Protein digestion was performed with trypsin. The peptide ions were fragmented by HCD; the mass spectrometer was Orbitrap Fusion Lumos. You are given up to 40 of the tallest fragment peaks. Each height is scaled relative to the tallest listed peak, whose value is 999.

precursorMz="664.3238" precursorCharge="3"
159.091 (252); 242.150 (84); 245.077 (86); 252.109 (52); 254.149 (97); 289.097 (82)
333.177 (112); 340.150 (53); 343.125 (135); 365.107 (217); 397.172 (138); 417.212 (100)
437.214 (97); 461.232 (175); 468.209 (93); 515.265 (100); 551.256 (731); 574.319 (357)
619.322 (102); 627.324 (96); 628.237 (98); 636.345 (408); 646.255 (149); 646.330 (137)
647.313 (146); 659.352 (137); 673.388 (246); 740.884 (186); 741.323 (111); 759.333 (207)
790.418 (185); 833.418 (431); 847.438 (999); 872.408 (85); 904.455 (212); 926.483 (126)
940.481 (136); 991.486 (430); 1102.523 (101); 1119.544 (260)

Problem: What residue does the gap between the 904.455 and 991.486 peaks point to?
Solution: Gap 87.031: serine (S), residue mass 87.032.

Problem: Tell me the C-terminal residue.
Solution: Lysine, i.e. K.

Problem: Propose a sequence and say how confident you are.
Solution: EDLGAC[Carbamidomethyl]LLQSAC[Carbamidomethyl]VLQEGK (very high)

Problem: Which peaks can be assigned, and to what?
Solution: 333.177 y3, 461.232 y4, 574.319 y5, 673.388 y6, 833.418 y7, 417.212 y7++, 904.455 y8, 991.486 y9, 1119.544 y10, 245.077 b2, 646.255 b6, 759.333 b7, 1102.523 y10-NH3, 340.150 b3-H2O, 397.172 b4-H2O, 468.209 b5-H2O, 628.237 b6-H2O, 741.323 b7-H2O, 242.150 LQ internal, 289.097 GAC[Carbamidomethyl] internal, 515.265 C[Carbamidomethyl]LLQ internal

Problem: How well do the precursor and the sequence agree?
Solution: The calculated m/z is 664.3239, so the error is -0.2 ppm.

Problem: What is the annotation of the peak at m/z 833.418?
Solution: The ion observed at m/z 833.418 is y7. It represents the last 7 residues (CVLQEGK), charge 1+.

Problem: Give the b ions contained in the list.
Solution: b2, b6 and b7.

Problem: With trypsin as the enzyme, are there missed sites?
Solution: No site was missed.